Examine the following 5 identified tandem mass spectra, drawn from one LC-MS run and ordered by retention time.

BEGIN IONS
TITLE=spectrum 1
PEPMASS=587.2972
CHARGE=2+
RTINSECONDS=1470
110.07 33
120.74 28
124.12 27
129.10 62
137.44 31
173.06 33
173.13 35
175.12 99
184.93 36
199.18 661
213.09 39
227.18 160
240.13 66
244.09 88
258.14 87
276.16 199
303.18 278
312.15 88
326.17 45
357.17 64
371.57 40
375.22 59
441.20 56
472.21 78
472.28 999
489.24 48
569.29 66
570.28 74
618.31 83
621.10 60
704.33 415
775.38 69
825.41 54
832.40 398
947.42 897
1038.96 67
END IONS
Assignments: 173.06 internal-N(+0.98)G, 175.12 y_1, 199.18 a_2, 227.18 b_2, 244.09 internal-N(+0.98)GA, 303.18 y_3, 357.17 internal-LN(+0.98)GA, 472.21 y_5-NH3, 489.24 y_5, 704.33 y_7, 775.38 y_8, 832.40 y_9, 947.42 y_10
Possible sequences: {"LLN(+0.98)GASQADGAR": "near certain"}
Formula: C47H80N16O19; Protein's organism: Homo sapiens

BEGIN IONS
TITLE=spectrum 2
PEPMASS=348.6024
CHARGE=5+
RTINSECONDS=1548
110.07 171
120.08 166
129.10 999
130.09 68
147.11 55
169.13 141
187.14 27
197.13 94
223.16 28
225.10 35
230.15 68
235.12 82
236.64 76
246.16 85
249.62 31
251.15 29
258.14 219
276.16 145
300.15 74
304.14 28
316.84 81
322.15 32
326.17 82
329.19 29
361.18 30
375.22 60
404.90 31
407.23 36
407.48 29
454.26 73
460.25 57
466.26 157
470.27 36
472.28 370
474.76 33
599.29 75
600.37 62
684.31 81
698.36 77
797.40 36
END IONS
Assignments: 110.07 immonium H, 120.08 immonium F, 129.10 y_1-H2O, 130.09 y_1-NH3, 147.11 y_1, 187.14 a_2, 197.13 b_2-H2O, 225.10 internal-SH, 230.15 internal-TK, 236.64 y_4(2+), 258.14 y_2-H2O, 276.16 y_2, 304.14 internal-PSH-H2O, 322.15 internal-PSH, 326.17 internal-PVE, 375.22 y_3, 404.90 y_10(3+), 454.26 y_4-H2O, 466.26 y_12(3+), 472.28 y_4, 600.37 y_5, 684.31 internal-PSHFTN
Possible sequences: {"LTKPSHFTNIKPVEK": "near certain"}
Formula: C80H131N21O22; Protein's organism: Homo sapiens

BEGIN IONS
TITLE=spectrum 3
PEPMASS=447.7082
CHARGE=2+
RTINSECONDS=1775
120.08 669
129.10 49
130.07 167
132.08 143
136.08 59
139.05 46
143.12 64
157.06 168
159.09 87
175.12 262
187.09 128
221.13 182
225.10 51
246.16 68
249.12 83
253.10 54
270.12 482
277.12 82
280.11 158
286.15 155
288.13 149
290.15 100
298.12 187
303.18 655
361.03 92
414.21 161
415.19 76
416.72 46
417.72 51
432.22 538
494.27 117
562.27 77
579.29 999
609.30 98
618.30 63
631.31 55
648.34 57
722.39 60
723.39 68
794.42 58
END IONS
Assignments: 120.08 immonium F, 159.09 immonium W, 175.12 y_1, 249.12 internal-FE-CO, 277.12 internal-FE, 286.15 y_2-NH3, 288.13 a_2, 290.15 y_4(2+), 298.12 b_2-H2O, 303.18 y_2, 414.21 y_3-H2O, 415.19 y_3-NH3, 432.22 y_3, 562.27 y_4-NH3, 579.29 y_4
Possible sequences: {"EWFEQR": "near certain"}
Formula: C41H55N11O12; Protein's organism: Homo sapiens

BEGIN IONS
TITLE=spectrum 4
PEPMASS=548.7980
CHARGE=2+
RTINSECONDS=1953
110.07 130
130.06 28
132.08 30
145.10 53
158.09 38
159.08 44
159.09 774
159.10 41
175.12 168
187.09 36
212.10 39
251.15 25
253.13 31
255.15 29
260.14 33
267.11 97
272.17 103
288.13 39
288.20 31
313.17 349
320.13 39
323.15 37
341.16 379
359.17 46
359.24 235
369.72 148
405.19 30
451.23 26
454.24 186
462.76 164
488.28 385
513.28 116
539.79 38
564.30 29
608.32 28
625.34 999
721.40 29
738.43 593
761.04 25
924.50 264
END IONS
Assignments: 110.07 immonium H, 145.10 a_2, 158.09 y_1-NH3, 159.09 immonium W, 175.12 y_1, 251.15 internal-LH, 260.14 internal-TW-CO, 267.11 internal-HQ(+0.98), 288.13 internal-TW, 288.20 y_2, 313.17 y_5(2+), 341.16 b_3-H2O, 359.17 b_3, 359.24 y_3, 369.72 y_6(2+), 451.23 internal-LHQ(+0.98)A, 454.24 b_4-H2O, 462.76 y_7(2+), 488.28 y_4, 513.28 y_8(2+), 539.79 precursor-H2O(2+), 608.32 y_5-NH3, 625.34 y_5, 721.40 y_6-NH3, 738.43 y_6, 924.50 y_7
Possible sequences: {"ATWLHQ(+0.98)ALR": "near certain"}
Formula: C50H77N15O13; Protein's organism: Homo sapiens

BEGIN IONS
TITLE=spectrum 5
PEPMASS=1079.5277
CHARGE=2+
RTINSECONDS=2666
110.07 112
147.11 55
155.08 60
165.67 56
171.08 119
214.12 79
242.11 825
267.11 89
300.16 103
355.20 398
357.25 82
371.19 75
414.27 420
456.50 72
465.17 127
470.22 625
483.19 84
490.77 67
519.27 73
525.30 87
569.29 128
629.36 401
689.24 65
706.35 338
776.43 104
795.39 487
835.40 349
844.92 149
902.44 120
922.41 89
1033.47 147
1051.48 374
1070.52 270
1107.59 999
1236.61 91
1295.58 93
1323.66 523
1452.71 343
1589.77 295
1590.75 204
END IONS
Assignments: 110.07 immonium H, 147.11 y_1, 155.08 internal-GP, 171.08 b_2, 214.12 a_3, 242.11 b_3, 267.11 internal-HE, 300.16 internal-ALD, 355.20 b_4, 357.25 y_3, 371.19 internal-AALD, 414.27 y_4, 470.22 b_5, 483.19 internal-HESE, 525.30 y_5-NH3, 569.29 b_6, 629.36 y_6, 706.35 b_7, 776.43 y_7, 795.39 y_14(2+), 835.40 b_8, 844.92 y_15(2+), 902.44 y_16(2+), 922.41 b_9, 1033.47 b_10-H2O, 1051.48 b_10, 1070.52 precursor-H2O(2+), 1107.59 y_10, 1236.61 y_11, 1295.58 b_12, 1323.66 y_12, 1452.71 y_13, 1589.77 y_14
Possible sequences: {"(+42.01)-GAALDVHESEPFSFSQGPLK": "near certain"}
Formula: C97H144N24O32; Protein's organism: Homo sapiens

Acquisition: Sample source (organism): Homo sapiens. For digestion, trypsin was used. Fragmented using HCD.